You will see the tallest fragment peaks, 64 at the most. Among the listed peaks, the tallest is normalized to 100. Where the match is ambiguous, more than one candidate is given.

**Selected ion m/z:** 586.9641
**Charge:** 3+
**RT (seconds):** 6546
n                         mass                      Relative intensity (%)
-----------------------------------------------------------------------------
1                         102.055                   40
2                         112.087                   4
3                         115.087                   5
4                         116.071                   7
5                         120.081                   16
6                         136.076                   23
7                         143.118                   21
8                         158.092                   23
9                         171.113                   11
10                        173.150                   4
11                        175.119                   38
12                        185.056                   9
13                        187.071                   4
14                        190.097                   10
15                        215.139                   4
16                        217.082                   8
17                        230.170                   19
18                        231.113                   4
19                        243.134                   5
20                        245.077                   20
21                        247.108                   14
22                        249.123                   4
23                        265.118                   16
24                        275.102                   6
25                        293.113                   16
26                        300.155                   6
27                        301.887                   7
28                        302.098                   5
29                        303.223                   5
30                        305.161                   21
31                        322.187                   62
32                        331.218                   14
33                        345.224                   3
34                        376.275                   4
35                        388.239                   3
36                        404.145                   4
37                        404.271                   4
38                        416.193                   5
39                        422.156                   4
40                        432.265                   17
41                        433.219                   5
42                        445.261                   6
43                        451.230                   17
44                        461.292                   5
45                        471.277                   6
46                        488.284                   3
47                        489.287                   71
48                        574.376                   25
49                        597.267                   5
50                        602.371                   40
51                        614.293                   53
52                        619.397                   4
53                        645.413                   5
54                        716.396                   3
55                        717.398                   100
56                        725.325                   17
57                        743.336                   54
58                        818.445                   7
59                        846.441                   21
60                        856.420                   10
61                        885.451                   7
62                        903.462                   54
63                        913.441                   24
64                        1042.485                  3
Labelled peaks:
175.119,y1 +R
322.187,y2 +F
451.230,y3 +E
614.293,y4 +Y
743.336,y5 +E
856.420,y6 +L
913.441,y7 +G
1042.485,y8 +E
331.218,b1 +[+229.1629]-T
432.265,b2 +T
489.287,b3 +G
602.371,b4 +L
717.398,b5 +D
846.441,b6 +E
903.462,b7 +G
158.092,y1-17
305.161,y2-17
433.219,y3-18
597.267,y4-17
725.325,y5-18
471.277,b3-18
885.451,b7-18
303.223,a1
404.271,a2
461.292,a3
574.376,a4
818.445,a6
143.118,GL-28 internal
171.113,GL internal
187.071,EG internal
215.139,LE-28 internal
217.082,DE-28 internal
243.134,LE internal
245.077,DE internal
265.118,EY-28 internal
275.102,EY-18 internal
293.113,EY internal
300.155,EGL internal
302.098,DEG internal
404.145,EYE-18 internal
422.156,EYE internal
102.055,immonium E
112.087,immonium R-17
120.081,immonium F
136.076,immonium Y
230.170,cleaved tag
Potential peptides:
  [+229.1629]-TTGLDEGLEYEFR (confident)
PTMs: a TMT 6/10/11-plex tag on the N-terminus
Calculated mass: 1757.8675 Da
Bonds covered: 12 of 12
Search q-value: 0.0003
Protein: Titin (Ttn, A2ASS6)
Observed mass: 1757.870 Da

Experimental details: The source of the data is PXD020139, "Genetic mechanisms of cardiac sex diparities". Derived from Mus musculus. Sample details: material: heart; mixed conditions: sexes and strains or genotypes in one TMT set; fraction: 3. Digested with trypsin. Precursors were fragmented using HCD; instrument: Q Exactive HF.